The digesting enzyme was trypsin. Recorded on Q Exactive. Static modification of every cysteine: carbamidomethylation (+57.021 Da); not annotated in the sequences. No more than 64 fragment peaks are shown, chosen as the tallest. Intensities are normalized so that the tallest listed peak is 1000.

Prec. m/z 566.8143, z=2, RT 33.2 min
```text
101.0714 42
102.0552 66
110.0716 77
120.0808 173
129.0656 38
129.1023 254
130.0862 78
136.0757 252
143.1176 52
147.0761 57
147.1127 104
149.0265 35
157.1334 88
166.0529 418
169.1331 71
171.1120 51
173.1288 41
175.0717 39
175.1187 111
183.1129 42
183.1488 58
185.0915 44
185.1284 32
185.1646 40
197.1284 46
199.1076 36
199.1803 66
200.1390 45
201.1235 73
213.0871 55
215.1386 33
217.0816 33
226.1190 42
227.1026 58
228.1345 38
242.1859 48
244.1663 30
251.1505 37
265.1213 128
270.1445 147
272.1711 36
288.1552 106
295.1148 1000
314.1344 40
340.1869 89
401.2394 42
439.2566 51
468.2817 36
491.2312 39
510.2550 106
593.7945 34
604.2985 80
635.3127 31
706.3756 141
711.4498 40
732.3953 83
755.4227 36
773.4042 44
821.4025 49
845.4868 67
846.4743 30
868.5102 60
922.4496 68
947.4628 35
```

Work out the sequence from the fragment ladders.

At charge 2+, a precursor m/z of 566.8143 gives a neutral mass of 1131.614 Da.

For the y series, read from the C-terminus and start from water plus a proton (19.018):
y1 166.0529: +147.0351 = M(+15.99)
y2 265.1213: +99.0684 = V
y 604.2985: +339.1772 = an unread stretch
y 732.3953: +128.0968 = K
y 845.4868: +113.0915 = L/I
Remaining mass between the last y ion and MH+: 287.13 = maybe M + R, or T + W; order not shown

Reading the b ions from the N-terminus, with a proton (1.007) as the start:
b2 175.0717: +174.0644 = possibly S + S
b3 288.1552: +113.0835 = L/I
b4 401.2394: +113.0842 = L/I
b 755.4227: +354.1833 = an unread stretch
b 868.5102: +113.0875 = L/I
The gap from the last b ion to the whole peptide (MH+, less water) is 246.10, which corresponds to maybe M(+15.99) + V; order not shown

Across the two ladders, b 755.4227 to the complement of y 604.2985: 226.09 = maybe E + P; order not shown

These singly charged ions give only part of the sequence: (174.0644 Da)LLK(226.09 Da)LVM(ox). L = Leu or Ile.

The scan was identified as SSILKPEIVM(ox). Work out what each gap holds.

SS accounts for the 174.0644 gap (calc. 174.064).
PE accounts for the 226.09 gap (calc. 226.095).
The peptide's calculated mass is 1131.621 Da.

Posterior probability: 0.90
What each peak is: imm E at 102.0552, a2 at 147.0761, y1 at 166.0529, b2 at 175.0717, y2-CH4SO at 201.1235, y2 at 265.1213, b3-H2O at 270.1445, b3 at 288.1552, int(PEI) at 340.1869, b4 at 401.2394, int(PEIV) at 439.2566, int(LKPE) at 468.2817, y5 at 604.2985, y6 at 732.3953, b7 at 755.4227, y7 at 845.4868, b8 at 868.5102